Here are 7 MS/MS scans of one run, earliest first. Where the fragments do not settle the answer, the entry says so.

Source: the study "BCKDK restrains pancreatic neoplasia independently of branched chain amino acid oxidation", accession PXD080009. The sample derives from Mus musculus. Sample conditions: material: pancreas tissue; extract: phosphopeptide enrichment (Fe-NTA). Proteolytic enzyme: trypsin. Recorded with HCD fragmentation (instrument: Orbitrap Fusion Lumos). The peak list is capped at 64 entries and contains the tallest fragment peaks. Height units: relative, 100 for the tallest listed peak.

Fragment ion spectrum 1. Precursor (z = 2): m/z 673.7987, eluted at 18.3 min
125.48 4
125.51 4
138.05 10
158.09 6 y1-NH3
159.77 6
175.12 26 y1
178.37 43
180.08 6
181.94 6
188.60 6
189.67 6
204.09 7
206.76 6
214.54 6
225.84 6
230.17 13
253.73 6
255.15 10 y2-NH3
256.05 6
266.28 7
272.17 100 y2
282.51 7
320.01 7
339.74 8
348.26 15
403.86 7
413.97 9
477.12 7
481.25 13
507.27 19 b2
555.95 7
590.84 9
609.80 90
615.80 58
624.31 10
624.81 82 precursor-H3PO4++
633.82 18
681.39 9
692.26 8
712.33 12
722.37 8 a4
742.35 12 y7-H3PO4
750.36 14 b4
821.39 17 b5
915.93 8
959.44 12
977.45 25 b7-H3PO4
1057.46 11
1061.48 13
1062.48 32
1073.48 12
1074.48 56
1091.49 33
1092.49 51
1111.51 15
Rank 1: (tmtpro)-SDNEASS(ph)PR 0.95
Modifications: a TMTpro tag on the N-terminus and phosphorylation on S7
Calculated mass: 1345.5836 Da

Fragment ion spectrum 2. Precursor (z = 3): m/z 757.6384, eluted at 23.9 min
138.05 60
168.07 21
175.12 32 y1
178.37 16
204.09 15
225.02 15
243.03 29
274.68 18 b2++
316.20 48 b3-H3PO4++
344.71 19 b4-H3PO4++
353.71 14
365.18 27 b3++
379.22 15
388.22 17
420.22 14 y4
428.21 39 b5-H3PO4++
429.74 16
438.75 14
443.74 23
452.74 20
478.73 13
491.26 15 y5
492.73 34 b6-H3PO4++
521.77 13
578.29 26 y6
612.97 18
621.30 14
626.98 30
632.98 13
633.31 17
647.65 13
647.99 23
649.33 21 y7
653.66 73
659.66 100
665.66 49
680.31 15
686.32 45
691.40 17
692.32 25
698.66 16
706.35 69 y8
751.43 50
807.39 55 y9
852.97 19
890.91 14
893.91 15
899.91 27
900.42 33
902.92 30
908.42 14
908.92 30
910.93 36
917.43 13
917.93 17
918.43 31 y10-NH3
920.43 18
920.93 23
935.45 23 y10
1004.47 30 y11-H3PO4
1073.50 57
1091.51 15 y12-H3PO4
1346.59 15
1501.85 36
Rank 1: (tmtpro)-SRT(ph)GS(ph)ESS(ph)QTGASATSGR 0.80 / (tmtpro)-S(ph)RTGS(ph)ESS(ph)QTGASATSGR 0.10 / (tmtpro)-SRT(ph)GS(ph)ES(ph)SQTGASATSGR 0.05

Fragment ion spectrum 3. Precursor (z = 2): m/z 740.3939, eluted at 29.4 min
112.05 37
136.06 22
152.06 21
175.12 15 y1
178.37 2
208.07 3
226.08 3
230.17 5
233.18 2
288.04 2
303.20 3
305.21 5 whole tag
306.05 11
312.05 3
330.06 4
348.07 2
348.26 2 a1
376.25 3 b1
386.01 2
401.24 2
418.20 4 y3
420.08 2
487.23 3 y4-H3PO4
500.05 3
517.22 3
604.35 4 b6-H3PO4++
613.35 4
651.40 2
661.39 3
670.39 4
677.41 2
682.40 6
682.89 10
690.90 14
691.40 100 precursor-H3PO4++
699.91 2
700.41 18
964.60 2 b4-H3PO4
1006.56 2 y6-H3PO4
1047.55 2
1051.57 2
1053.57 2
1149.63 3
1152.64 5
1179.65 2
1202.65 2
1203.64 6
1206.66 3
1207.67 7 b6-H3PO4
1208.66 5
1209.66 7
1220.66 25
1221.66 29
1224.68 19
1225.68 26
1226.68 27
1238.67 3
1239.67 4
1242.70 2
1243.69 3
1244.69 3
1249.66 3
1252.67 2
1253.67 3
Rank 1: (tmtpro)-ASK(tmtpro)S(ph)QDR 0.55

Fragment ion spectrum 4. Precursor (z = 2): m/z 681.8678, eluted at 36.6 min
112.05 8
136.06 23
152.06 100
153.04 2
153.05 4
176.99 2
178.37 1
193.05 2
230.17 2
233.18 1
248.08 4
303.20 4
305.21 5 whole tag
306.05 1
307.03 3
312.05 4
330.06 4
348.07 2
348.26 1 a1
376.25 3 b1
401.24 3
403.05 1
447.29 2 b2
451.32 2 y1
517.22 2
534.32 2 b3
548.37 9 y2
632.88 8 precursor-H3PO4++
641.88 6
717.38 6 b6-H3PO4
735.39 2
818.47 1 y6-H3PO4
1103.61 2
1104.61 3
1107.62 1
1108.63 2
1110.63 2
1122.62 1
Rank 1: (tmtpro)-AASGGS(ph)PK(tmtpro) 0.80

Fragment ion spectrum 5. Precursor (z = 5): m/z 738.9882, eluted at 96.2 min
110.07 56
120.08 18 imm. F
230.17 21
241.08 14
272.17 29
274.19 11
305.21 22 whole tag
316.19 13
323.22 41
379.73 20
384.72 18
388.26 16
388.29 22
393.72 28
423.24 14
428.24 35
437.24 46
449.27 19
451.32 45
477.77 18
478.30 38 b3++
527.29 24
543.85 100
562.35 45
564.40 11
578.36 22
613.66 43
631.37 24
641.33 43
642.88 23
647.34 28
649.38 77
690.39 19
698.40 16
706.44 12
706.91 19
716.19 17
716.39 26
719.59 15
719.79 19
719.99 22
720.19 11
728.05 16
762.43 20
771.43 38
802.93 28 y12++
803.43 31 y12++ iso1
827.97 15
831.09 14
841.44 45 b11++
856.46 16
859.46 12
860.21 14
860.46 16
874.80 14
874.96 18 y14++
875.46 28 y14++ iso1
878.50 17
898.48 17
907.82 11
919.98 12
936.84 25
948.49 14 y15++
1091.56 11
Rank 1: (tmtpro)-SMK(tmtpro)PPGGESSDLFGSPEEGISSSK(tmtpro)PNR with an M+1 precursor 0.60

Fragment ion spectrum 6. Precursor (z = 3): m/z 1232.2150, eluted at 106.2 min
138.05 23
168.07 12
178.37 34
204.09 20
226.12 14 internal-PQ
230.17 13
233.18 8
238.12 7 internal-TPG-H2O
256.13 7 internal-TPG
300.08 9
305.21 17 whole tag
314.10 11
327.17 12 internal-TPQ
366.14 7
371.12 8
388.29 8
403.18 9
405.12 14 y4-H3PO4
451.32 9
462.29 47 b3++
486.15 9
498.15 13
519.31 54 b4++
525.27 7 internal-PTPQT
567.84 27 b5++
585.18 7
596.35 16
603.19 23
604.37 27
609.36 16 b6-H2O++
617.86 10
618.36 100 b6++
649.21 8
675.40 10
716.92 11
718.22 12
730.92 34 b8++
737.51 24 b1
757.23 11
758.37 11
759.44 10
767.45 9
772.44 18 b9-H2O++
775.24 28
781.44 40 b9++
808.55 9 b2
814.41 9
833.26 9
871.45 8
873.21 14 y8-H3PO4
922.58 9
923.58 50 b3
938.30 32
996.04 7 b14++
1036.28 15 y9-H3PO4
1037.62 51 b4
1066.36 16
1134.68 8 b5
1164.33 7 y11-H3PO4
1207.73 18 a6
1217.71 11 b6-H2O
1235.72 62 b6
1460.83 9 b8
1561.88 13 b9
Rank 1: (tmtpro)-K(tmtpro)ADNPTPQTPGTSSLSQLGAYGDS(ph)EDS(ph)DS with an M+1 precursor 0.50 / (tmtpro)-K(tmtpro)ADNPTPQTPGTSSLSQLGAYGDS(ph)EDSDS(ph) with an M+1 precursor 0.30

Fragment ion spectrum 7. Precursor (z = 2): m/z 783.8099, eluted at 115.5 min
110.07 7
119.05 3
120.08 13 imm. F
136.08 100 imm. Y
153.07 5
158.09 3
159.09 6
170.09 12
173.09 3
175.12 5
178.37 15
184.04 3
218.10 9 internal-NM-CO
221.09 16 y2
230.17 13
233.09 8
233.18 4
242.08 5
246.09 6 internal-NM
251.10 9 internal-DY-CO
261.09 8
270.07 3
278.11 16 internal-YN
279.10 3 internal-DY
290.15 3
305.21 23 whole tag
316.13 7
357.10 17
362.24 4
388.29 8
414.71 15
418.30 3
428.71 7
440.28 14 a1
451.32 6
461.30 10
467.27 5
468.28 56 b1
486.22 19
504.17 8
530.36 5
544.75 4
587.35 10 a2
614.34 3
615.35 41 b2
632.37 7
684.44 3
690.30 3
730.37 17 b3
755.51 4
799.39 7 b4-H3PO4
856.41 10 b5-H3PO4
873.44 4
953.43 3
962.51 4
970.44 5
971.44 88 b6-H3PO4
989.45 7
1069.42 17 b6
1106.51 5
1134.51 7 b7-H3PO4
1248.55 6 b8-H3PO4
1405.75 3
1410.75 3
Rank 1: (tmtpro)-YFDS(ph)GDYNMA 0.99
Modifications: a TMTpro tag on the N-terminus and phosphorylation on S4
Calculated mass: 1565.6070 Da